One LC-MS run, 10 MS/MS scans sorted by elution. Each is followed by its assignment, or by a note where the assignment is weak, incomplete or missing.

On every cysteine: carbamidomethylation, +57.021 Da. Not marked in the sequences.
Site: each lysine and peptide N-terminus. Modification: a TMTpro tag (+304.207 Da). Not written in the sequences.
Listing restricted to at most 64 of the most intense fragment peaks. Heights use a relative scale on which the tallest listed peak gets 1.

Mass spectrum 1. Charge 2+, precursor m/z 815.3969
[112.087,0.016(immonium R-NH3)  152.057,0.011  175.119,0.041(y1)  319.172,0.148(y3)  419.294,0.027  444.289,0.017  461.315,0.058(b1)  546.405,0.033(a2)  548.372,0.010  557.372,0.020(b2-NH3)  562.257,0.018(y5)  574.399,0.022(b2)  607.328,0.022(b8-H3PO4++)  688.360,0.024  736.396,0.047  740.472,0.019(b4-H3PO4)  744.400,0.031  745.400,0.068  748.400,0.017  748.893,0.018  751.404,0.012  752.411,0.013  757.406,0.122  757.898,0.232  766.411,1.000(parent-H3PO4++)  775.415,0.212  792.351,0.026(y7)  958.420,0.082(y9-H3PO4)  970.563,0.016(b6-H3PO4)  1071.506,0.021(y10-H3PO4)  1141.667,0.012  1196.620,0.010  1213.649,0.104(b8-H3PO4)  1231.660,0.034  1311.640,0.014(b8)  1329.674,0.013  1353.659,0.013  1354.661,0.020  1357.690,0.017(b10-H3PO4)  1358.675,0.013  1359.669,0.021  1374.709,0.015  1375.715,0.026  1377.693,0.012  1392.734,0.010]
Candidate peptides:
#1 RLPS[Phospho]TEQDSGR | 98%

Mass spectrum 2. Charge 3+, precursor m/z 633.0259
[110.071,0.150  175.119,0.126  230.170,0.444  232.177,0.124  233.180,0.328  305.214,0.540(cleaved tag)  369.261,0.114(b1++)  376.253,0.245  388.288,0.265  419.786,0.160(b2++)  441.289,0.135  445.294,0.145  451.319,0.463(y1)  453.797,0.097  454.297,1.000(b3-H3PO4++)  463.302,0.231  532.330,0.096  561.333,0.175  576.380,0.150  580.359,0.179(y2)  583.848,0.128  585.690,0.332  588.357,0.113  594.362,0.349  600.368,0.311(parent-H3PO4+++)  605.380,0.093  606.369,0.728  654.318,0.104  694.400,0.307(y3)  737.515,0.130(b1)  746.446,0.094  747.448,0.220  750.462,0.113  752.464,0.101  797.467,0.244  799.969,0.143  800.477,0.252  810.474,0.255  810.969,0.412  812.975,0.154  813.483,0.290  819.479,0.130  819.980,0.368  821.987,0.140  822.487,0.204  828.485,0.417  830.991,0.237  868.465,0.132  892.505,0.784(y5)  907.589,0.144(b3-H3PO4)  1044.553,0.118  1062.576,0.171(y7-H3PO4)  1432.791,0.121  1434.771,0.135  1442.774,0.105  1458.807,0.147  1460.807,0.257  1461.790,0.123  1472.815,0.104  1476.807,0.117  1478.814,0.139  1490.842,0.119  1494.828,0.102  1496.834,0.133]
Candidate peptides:
#1 KTS[Phospho]PTNEK | 99%

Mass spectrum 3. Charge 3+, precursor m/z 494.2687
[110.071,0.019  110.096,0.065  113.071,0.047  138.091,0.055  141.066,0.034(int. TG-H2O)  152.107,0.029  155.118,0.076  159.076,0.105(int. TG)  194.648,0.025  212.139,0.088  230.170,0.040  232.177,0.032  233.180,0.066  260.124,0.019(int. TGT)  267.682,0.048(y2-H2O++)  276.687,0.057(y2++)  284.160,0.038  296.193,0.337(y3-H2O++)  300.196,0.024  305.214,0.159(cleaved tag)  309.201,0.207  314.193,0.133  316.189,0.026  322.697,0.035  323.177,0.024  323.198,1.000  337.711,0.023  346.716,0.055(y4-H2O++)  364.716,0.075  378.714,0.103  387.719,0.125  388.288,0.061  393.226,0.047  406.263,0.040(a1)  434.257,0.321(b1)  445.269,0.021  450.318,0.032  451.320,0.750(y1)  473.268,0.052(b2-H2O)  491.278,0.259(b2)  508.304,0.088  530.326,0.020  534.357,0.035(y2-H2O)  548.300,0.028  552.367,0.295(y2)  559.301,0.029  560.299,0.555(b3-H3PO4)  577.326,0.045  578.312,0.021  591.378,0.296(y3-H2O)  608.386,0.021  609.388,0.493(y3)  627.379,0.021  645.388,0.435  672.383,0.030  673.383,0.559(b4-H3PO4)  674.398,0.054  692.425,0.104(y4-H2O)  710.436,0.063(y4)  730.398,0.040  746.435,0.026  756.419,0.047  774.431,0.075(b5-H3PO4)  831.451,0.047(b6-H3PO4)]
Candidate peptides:
#1 EGS[Phospho]LTGTK | 90%
#2 EGSLT[Phospho]GTK | 10%
These differ only in where the modification sits.

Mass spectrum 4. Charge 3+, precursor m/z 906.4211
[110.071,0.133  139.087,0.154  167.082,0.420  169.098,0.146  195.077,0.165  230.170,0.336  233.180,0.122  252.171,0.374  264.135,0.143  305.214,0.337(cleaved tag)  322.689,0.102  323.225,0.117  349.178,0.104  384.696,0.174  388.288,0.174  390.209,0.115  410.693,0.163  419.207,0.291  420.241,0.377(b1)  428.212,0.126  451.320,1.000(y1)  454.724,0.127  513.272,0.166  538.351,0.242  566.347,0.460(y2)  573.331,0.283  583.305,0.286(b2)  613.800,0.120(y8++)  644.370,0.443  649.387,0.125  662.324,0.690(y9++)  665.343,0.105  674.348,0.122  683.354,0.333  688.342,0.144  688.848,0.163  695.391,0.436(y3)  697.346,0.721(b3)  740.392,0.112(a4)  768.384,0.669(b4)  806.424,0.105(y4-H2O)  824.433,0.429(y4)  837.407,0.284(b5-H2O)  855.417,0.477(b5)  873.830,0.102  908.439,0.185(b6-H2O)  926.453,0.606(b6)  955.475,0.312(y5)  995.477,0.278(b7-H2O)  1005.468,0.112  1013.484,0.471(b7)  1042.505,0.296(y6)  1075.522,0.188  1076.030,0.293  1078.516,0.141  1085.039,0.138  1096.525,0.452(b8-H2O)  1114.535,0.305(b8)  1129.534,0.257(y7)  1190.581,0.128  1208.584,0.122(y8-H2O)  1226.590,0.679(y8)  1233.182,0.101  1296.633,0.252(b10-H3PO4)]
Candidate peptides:
#1 DYNASASTIS[Phospho]PPSSMEEDK | 98%

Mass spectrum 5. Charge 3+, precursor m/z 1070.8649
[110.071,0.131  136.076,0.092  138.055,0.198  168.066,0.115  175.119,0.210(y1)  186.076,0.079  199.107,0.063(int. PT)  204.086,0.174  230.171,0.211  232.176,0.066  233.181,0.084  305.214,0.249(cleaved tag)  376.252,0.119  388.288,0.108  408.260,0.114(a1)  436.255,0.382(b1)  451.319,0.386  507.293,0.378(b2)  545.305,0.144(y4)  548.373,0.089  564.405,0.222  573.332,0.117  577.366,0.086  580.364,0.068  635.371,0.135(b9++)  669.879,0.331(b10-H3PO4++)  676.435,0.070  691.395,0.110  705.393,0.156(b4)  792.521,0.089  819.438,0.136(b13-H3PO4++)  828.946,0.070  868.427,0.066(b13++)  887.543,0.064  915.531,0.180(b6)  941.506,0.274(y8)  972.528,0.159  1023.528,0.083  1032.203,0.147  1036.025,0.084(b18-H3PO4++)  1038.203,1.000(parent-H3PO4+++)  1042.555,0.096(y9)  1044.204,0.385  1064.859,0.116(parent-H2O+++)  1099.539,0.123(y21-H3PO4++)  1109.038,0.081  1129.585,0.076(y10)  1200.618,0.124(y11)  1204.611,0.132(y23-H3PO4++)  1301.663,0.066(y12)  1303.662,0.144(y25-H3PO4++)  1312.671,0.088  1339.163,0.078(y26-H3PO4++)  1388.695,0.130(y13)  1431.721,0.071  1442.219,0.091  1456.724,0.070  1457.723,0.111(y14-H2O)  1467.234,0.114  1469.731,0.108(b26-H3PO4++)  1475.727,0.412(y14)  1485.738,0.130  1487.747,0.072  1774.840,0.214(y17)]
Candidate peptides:
#1 MAPTPIPTRS[Phospho]PSDSSTASTPVAEQIER | 98%

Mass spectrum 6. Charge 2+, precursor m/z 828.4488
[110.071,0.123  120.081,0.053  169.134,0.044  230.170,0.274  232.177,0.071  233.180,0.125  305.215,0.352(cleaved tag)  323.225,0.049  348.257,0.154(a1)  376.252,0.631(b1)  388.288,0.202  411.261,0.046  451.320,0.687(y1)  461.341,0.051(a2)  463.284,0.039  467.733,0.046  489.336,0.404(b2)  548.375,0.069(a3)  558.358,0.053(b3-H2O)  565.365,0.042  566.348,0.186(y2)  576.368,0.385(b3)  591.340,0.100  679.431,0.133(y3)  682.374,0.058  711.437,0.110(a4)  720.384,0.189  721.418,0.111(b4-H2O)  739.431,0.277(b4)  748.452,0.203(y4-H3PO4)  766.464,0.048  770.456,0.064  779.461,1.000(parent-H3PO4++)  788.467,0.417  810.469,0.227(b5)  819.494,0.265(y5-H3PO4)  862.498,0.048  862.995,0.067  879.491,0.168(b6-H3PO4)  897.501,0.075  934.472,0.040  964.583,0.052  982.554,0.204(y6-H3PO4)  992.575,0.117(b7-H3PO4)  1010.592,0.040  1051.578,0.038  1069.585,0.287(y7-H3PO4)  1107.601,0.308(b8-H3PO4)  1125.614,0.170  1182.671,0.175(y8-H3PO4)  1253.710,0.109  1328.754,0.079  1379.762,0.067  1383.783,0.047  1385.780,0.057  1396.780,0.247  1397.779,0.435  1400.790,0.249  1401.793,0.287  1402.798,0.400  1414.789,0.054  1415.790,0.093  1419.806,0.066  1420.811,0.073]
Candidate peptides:
#1 ALSYAS[Phospho]LDK | 99%

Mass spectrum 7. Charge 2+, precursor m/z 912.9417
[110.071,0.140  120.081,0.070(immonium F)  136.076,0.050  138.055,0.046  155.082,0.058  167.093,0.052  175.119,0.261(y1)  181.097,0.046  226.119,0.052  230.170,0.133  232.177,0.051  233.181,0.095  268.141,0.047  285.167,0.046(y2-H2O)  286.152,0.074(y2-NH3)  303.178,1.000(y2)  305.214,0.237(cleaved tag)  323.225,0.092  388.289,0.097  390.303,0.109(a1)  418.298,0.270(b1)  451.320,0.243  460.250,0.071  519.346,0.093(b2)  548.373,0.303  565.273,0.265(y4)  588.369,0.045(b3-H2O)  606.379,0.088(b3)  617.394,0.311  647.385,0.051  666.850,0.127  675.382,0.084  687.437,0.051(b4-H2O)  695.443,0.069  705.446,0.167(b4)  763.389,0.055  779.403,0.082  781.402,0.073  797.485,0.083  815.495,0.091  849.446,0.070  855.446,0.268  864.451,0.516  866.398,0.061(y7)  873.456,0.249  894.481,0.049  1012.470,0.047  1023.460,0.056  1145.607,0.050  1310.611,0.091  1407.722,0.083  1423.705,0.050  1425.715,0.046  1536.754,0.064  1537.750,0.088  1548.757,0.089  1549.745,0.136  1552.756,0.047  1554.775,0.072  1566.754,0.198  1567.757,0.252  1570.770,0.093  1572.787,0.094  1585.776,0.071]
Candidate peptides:
#1 LTSVSS[Phospho]SVDFDQR | 65%
#2 LTSVS[Phospho]SSVDFDQR | 30%
These differ only in where the modification sits.

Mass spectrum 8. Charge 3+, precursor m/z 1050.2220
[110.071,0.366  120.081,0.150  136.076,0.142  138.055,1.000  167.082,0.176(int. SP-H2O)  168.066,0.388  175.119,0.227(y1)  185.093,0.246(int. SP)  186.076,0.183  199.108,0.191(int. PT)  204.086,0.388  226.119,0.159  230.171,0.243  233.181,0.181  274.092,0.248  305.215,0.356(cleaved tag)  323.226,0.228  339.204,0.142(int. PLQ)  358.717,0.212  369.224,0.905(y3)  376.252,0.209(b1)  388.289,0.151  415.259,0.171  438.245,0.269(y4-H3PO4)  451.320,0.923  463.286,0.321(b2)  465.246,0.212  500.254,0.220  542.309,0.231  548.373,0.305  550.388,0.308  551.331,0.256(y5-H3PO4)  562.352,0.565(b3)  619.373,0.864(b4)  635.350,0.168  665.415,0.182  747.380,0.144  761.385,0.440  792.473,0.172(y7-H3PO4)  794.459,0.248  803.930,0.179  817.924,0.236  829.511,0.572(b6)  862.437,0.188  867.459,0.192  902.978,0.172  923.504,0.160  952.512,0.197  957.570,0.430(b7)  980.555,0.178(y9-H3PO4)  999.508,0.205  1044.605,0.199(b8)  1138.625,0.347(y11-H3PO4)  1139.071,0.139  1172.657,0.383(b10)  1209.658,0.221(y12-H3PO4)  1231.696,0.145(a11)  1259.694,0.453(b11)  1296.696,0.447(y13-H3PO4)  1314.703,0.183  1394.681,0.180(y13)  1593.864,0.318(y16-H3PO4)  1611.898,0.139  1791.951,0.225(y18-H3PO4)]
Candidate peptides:
#1 ASVGPLQSGASPTPSISASASTLQLS[Phospho]PPR | 90%

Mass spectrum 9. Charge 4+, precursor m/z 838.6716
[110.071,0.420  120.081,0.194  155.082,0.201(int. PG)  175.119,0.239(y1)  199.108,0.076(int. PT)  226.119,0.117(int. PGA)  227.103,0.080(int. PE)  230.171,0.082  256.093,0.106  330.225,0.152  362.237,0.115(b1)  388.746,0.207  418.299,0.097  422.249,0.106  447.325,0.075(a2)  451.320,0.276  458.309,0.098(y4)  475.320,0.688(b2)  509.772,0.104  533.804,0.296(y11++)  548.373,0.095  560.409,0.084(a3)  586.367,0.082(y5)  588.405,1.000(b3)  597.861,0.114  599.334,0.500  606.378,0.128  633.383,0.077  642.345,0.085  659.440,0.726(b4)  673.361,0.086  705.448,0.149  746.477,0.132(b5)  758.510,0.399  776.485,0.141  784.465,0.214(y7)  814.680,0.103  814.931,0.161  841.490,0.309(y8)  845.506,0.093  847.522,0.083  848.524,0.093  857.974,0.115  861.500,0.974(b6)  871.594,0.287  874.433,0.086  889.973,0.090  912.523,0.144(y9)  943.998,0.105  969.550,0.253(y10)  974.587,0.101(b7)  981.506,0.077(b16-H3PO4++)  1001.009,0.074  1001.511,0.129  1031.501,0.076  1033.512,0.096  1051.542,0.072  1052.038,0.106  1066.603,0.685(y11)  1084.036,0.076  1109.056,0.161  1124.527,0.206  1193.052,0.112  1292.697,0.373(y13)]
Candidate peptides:
#1 GLLASDLNTDGDM[Oxidation]RVT[Phospho]PEPGAGPTQGLLR | 55%
#2 GLLASDLNT[Phospho]DGDM[Oxidation]RVTPEPGAGPTQGLLR | 45%
These differ only in where the modification sits.

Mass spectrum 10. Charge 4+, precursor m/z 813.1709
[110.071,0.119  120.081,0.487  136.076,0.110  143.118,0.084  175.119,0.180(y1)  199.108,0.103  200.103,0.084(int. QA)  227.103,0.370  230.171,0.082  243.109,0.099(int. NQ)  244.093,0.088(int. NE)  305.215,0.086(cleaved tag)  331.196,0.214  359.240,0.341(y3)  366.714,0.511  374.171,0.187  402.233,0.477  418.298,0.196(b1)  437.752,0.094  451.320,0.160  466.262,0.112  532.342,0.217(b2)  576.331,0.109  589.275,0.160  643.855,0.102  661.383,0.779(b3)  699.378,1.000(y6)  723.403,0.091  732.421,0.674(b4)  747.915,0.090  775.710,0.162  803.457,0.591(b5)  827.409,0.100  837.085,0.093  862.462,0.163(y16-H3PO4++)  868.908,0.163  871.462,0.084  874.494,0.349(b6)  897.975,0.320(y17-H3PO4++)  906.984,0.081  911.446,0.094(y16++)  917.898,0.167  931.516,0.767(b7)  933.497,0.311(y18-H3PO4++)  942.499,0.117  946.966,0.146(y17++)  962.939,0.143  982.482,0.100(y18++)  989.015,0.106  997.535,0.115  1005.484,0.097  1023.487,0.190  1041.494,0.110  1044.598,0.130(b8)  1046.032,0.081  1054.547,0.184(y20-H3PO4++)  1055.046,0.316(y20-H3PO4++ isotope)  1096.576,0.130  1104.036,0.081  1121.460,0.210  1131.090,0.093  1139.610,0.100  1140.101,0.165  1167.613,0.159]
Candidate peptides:
#1 LNEAAAGLNQAATELVQASRGT[Phospho]PQDLAR | 55%
#2 LNEAAAGLNQAATELVQAS[Phospho]RGTPQDLAR | 25%
#3 LNEAAAGLNQAAT[Phospho]ELVQASRGTPQDLAR | 20%
These differ only in where the modification sits.

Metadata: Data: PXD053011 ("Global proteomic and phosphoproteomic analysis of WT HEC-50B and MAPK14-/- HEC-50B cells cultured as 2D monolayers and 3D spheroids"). The biological material was derived from Homo sapiens. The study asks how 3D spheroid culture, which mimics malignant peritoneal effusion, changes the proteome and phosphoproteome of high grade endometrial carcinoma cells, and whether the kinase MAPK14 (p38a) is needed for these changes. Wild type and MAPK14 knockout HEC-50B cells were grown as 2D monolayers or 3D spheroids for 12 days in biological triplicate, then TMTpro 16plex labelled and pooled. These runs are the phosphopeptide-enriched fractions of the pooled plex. Conditions of this sample: strain: HEC-50B; material: cells; time: 12 days culture; extract: phosphopeptides (Fe-NTA enrichment); mixed conditions: wild type and MAPK14 knockout, 2D monolayer and 3D spheroid; fraction: 1. Peptides were produced with trypsin as the protease. Precursors were fragmented using HCD; instrument: Orbitrap Exploris 480.